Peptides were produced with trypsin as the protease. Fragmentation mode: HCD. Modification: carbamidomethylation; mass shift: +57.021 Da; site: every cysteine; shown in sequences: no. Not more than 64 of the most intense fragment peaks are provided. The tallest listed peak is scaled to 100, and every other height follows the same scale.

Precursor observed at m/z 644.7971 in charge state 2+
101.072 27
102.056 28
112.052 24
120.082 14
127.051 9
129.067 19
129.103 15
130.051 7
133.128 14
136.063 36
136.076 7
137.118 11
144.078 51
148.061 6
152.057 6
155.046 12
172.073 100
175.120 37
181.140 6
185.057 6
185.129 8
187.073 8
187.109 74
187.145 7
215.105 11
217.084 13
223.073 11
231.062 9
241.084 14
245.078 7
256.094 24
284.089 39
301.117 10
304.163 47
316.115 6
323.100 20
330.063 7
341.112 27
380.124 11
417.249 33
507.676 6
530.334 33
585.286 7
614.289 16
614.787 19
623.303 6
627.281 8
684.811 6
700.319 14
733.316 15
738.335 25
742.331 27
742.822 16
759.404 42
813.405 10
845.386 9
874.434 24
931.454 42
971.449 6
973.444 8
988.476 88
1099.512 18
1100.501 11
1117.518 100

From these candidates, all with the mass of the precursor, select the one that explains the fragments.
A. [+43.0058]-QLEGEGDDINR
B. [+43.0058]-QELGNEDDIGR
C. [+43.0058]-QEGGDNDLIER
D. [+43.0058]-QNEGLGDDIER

Final answer: C, [+43.0058]-QEGGDNDLIER. Matched ions (b and y): 3 for A, 5 for B, 11 for C and 6 for D.

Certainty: very strong
Ion assignments: y1 (175.120), y2 (304.163), y3 (417.249), y4 (530.334), y6 (759.404), y7 (874.434), y8 (931.454), y9 (988.476), y10 (1117.518), b1 (172.073), b2 (301.117), y9-17 (971.449), y10-18 (1099.512), y10-17 (1100.501), b2-17 (284.089), b3-17 (341.112), a1 (144.078), EG internal (187.073), imm(Q) (101.072), imm(E) (102.056)